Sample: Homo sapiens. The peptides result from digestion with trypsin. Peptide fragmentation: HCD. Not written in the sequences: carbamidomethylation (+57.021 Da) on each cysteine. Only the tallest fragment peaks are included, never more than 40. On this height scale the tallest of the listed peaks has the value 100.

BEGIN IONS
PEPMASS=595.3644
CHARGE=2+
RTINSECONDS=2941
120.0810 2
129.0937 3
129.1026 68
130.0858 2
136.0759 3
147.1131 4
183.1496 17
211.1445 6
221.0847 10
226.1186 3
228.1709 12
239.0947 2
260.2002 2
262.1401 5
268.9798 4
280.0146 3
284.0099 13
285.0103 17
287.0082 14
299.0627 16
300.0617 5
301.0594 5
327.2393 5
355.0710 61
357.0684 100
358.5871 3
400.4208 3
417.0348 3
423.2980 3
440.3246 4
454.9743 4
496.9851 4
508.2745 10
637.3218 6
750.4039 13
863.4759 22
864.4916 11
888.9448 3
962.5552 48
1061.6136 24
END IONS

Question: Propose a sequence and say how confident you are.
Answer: KVVLIEFVDK [0.99]

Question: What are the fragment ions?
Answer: 120.0810 -> imm(F) | 129.1026 -> y1-H2O | 130.0858 -> y1-NH3 | 147.1131 -> y1 | 211.1445 -> b2-NH3 | 228.1709 -> b2 | 262.1401 -> y2 | 327.2393 -> b3 | 423.2980 -> b4-NH3 | 440.3246 -> b4 | 508.2745 -> y4 | 637.3218 -> y5 | 750.4039 -> y6 | 962.5552 -> y8

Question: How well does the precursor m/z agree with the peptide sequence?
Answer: m/z calculated: 595.3632. Resulting error: +2.0 ppm.

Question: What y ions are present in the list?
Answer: y1, y2, y4, y5, y6 and y8.